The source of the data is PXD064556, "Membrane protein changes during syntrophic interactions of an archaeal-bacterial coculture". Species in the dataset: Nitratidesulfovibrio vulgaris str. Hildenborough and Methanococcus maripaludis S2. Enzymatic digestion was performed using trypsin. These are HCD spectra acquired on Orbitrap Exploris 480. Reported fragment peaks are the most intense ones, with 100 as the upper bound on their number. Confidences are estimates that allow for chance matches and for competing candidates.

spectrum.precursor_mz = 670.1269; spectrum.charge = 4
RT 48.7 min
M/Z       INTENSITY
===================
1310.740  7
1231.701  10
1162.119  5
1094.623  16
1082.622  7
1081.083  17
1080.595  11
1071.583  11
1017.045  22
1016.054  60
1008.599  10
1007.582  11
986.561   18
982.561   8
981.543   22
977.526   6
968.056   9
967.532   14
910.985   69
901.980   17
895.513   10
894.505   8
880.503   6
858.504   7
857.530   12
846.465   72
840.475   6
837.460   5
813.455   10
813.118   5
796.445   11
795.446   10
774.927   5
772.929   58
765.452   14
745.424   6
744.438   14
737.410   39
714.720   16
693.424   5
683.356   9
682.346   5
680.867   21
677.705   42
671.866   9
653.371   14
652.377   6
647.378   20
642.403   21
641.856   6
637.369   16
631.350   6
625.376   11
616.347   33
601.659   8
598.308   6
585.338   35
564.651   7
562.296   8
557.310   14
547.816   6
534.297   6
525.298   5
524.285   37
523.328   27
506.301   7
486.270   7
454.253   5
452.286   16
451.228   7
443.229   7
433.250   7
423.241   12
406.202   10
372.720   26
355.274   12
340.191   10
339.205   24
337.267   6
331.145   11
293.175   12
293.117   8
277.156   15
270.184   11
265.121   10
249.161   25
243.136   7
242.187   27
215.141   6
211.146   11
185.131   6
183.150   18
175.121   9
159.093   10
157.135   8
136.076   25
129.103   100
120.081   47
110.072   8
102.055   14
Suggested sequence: LKLYEPIEFALEHLTDKLTFTR
Certainty: 99%
Mods: none; Elemental formula: C126H197N29O35; Bonds covered: 18 of 21; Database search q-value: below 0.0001; Source protein: D-lactate dehydrogenase (cytochrome) (DVU_0253, Q72FG1); Protein positions: 813-834; Species: Nitratidesulfovibrio vulgaris; Neutral mass: 2676.478 Da
Fragment ions:
Imm-E 102.055
Imm-H 110.072
Imm-F 120.081
Imm-Y 136.076
internal-AL-CO 157.135
y1 175.121
internal-PI-CO 183.150
internal-AL 185.131
internal-PI 211.146
internal-LT 215.141
b2 242.187
internal-IE 243.136
internal-LY-CO 249.161
internal-YE-CO 265.121
internal-LY 277.156
internal-YE 293.117
b3-H2O 337.267
internal-EPI 340.191
b3 355.274
b6²⁺ 372.720
internal-LYE 406.202
y3 423.241
y11³⁺ 454.253
y4 524.285
internal-KLYE 534.297
y9²⁺ 547.816
y14³⁺ 564.651
y10²⁺ 616.347
y5 637.369
y21⁴⁺ 641.856
b5 647.378
y11-H2O²⁺ 671.866
y17³⁺ 677.705
y11²⁺ 680.867
y12²⁺ 737.410
b6 744.438
y13²⁺ 772.929
y14-H2O²⁺ 837.460
y14²⁺ 846.465
b7 857.530
y7 880.503
y15-H2O²⁺ 901.980
y15²⁺ 910.985
y16²⁺ 967.532
y8 981.543
b8 986.561
y17²⁺ 1016.054
y18-H2O²⁺ 1071.583
y9 1094.623
y19²⁺ 1162.119
y10 1231.701